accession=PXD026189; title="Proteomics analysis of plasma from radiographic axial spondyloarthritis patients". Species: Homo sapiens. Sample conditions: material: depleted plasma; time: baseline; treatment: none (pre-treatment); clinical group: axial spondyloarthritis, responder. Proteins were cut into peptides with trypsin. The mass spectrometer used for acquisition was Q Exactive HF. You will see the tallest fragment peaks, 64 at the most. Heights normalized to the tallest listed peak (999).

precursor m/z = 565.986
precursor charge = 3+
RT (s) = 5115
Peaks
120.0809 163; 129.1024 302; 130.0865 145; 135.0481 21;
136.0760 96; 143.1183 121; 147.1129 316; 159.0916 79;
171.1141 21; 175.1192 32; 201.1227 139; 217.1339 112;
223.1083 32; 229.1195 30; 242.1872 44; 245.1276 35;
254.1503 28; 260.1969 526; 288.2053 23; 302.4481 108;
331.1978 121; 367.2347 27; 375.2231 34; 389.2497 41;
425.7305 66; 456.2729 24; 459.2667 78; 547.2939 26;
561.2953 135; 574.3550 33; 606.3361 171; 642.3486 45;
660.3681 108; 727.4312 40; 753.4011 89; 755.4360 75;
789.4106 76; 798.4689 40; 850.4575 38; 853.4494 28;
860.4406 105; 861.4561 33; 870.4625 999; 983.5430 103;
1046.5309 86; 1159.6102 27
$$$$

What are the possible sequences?
GILGPVIWAEVGDTIR, probability 0.99

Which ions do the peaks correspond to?
143.1183: a(2)
159.0916: imm W
171.1141: b(2)
175.1192: y(1)
288.2053: y(2)
389.2497: y(3)
561.2953: y(5)
642.3486: y(6)-H2O
660.3681: y(6)
789.4106: y(7)
860.4406: y(8)
1046.5309: y(9)
1159.6102: y(10)

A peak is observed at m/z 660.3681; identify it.
m/z 660.3681 corresponds to y(6), i.e. the last 6 residues (VGDTIR), charge 1+.

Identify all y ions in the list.
y1, y2, y3, y5, y6, y7, y8, y9 and y10.